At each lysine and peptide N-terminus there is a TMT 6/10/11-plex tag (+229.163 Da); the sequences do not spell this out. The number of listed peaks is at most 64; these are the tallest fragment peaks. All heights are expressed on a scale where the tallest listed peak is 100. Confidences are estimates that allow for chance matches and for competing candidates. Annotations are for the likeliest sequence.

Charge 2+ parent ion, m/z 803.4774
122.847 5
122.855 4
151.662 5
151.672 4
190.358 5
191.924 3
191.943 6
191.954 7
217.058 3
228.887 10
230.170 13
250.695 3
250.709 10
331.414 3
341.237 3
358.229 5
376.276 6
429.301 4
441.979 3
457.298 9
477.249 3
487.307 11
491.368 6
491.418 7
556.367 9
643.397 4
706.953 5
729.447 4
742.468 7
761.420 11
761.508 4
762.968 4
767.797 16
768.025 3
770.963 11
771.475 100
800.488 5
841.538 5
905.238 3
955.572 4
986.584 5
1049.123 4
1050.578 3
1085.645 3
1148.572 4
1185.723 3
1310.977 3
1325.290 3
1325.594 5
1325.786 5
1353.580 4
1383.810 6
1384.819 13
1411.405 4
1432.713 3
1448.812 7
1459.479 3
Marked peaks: y1 at 376.276, y7 at 1050.578, b2 at 358.229, b3 at 457.298, b4 at 556.367, b5 at 643.397, b6 at 742.468, b7 at 841.538, b8 at 955.572, y2-17 at 487.307, y5-64 at 800.488, y7-64 at 986.584, a3 at 429.301, precursor-64^2 at 771.475, whole tag at 230.170
Match: GAVVSVVNM(+15.99)QK (99%)
Modifications: oxidation on M9 | Chemical formula: C64[13C]8H126N16[15N]2O20S | Calculated monoisotopic mass: 1604.9326 Da | Error: +4.8 ppm | Intensity explained: 46% | Backbone bonds with an ion: 8 of 10 | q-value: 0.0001 | Observed mass: 1604.940 Da | Order taken from the database: G1-A2, M9-Q10

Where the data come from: The analysed material came from Lacticaseibacillus rhamnosus. Conditions of this sample: strain: BS-Pro-8 (KCTC 15876BP); material: bacterial vesicles (extracellular vesicles and cell-derived vesicles, pooled); method: TMT 6-plex, nano-LC C18, Orbitrap Exploris 480; tmt channels: extracellular vesicles and cell-derived vesicles. Protease for the digest: trypsin. The data were collected using HCD fragmentation.